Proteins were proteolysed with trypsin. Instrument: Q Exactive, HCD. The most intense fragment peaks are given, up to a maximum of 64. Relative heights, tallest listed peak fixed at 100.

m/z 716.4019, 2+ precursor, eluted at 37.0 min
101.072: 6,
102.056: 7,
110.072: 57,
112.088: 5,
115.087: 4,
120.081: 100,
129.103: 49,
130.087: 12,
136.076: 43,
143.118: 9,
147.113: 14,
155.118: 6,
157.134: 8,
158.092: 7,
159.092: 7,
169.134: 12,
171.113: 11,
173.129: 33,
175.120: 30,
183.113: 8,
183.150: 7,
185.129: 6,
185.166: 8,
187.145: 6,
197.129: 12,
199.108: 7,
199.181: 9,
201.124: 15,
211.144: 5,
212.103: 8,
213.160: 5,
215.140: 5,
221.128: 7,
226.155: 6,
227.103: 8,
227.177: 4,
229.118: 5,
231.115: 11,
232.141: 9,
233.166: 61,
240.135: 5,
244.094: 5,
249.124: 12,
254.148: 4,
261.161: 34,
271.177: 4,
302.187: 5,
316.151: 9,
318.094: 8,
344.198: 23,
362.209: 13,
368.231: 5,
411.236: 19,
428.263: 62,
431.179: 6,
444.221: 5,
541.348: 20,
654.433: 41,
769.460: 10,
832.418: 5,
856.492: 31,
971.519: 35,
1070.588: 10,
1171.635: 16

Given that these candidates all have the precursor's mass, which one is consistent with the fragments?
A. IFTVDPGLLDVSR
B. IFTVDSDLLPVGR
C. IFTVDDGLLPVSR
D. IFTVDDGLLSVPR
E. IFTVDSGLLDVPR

Candidate B. Per candidate, the matched b and y ions number 7 for A, 12 for B, 7 for C, 7 for D and 8 for E.

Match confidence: very high, 99%
Peak identities:
| m/z | ion |
|---|---|
| 175.120 | y1+ |
| 232.141 | y2+ |
| 428.263 | y4+ |
| 541.348 | y5+ |
| 654.433 | y6+ |
| 769.460 | y7+ |
| 856.492 | y8+ |
| 971.519 | y9+ |
| 1070.588 | y10+ |
| 1171.635 | y11+ |
| 261.161 | b2+ |
| 362.209 | b3+ |
| 158.092 | y1-NH3+ |
| 411.236 | y4-NH3+ |
| 344.198 | b3-H2O+ |
| 233.166 | a2+ |
| 169.134 | int(PV-CO) |
| 173.129 | int(TV-CO) |
| 183.113 | int(TV-H2O) |
| 183.150 | int(LP-CO) |
| 197.129 | int(PV) |
| 199.181 | int(LL-CO) |
| 201.124 | int(TV) |
| 211.144 | int(LP) |
| 221.128 | int(FT-CO) |
| 227.177 | int(LL) |
| 229.118 | int(DL) |
| 231.115 | int(FT-H2O) |
| 249.124 | int(FT) |
| 316.151 | int(TVD) |
| 318.094 | int(DSD) |
| 431.179 | int(DSDL) |
| 112.088 | imm(R-NH3) |
| 120.081 | imm(F) |